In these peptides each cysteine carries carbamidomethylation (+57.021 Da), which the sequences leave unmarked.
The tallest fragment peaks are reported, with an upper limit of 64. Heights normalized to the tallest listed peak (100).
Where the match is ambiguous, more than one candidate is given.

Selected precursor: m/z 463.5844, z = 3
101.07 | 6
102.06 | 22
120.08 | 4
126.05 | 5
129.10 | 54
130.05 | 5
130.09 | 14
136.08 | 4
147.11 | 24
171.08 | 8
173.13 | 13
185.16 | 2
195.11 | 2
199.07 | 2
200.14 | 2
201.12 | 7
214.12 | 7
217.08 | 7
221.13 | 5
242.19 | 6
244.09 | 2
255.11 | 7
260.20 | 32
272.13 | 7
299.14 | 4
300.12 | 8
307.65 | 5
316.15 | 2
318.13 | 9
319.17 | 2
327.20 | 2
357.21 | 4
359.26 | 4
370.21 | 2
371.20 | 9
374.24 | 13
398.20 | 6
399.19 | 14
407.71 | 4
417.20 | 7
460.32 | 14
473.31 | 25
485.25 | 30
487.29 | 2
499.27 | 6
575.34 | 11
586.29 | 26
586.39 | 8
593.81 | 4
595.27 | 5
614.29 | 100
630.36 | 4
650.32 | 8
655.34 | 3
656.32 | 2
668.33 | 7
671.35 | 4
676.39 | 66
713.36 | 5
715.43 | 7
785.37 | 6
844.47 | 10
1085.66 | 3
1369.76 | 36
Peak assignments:
147.11	y1 +K
260.20	y2 +L
359.26	y3 +V
460.32	y4 +T
575.34	y5 +D
676.39	y6 +T
272.13	b2 +DR
371.20	b3 +V
485.25	b4 +N
614.29	b5 +E
307.65	b5²⁺
713.36	b6 +V
407.71	b7²⁺ +T
129.10	y1-H2O
130.09	y1-NH3
242.19	y2-H2O
255.11	b2-NH3
299.14	b5-NH3²⁺
586.29	a5
173.13	VT-CO internal
199.07	TD-H2O internal
201.12	VT internal
214.12	VN internal
217.08	TD internal
244.09	NE internal
300.12	TDT-H2O internal
316.15	VTD internal
318.13	TDT internal
417.20	VTDT internal
102.06	immonium E
Proposed peptide: DRVNEVTDTVLK
How sure: 99%
Modifications: none
Chemical formula: C58H101N17O22
Monoisotopic mass: 1387.7307 Da
Taxon: Nematostella vectensis
Precursor neutral mass: 1387.731 Da
Order taken from the database: D1-R2

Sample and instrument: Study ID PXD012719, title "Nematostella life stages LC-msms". The sample material stems from Nematostella vectensis. Digest: trypsin. Data were collected on Q Exactive. Fragment peaks have been charge-reduced to 1+ wherever their charge could be determined.